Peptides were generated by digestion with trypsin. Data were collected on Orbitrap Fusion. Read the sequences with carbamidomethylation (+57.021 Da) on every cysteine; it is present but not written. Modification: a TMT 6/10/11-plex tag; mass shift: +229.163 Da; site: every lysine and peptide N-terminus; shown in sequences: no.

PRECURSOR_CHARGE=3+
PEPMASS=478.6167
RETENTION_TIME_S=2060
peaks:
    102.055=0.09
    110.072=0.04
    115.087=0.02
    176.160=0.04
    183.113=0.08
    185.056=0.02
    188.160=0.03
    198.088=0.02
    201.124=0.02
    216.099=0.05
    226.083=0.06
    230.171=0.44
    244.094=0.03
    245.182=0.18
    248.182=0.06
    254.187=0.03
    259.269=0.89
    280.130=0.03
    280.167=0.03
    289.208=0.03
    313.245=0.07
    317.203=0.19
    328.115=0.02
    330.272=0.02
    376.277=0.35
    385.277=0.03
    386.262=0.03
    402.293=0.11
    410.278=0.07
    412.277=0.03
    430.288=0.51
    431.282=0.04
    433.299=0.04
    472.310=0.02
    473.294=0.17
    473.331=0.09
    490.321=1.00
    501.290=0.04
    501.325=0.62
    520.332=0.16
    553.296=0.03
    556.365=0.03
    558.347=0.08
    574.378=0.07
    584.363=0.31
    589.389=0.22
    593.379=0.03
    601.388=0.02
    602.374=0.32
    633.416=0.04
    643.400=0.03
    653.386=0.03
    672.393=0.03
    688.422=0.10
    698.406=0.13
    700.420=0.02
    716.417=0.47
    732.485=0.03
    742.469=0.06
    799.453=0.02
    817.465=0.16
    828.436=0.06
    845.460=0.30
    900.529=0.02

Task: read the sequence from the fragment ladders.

The precursor appears at m/z 478.6167 with charge 3+; its neutral mass is 1432.828 Da.

y series, read from the C-terminus, beginning at water plus a proton (19.018):
y1 376.277: +357.259 = K(+229.16)
y2 490.321: +114.044 = N
y3 589.389: +99.068 = V
Last y ion to MH+: 844.45 = a gap that this step does not resolve

b fragments, read from the N-terminus, starting with one proton (1.007):
b1 317.203: +316.196 = S with the terminal +229.16
b2 430.288: +113.085 = L/I
b3 501.325: +71.037 = A
b4 602.374: +101.049 = T
b5 716.417: +114.043 = N
b6 845.460: +129.043 = E
End of the b ladder to MH+ - H2O: 570.36 = a gap that this step does not resolve

We match the spectrum to SLATNEVNK, calculated mass 1432.829 Da. The steps do not tell L from I, so the letters chosen there are not shown by the ladders.

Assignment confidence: 99%
Ions assigned:
* 376.277 = y1
* 490.321 = y2
* 589.389 = y3
* 317.203 = b1
* 430.288 = b2
* 501.325 = b3
* 602.374 = b4
* 716.417 = b5
* 845.460 = b6
* 472.310 = y2-H2O
* 473.294 = y2-NH3
* 700.420 = y4-H2O
* 412.277 = b2-H2O
* 584.363 = b4-H2O
* 698.406 = b5-H2O
* 828.436 = b6-NH3
* 289.208 = a1
* 402.293 = a2
* 473.331 = a3
* 574.378 = a4
* 688.422 = a5
* 817.465 = a6
* 198.088 = int. TN-H2O
* 216.099 = int. TN
* 226.083 = int. NE-H2O
* 244.094 = int. NE
* 102.055 = immonium E
* 230.171 = tag ion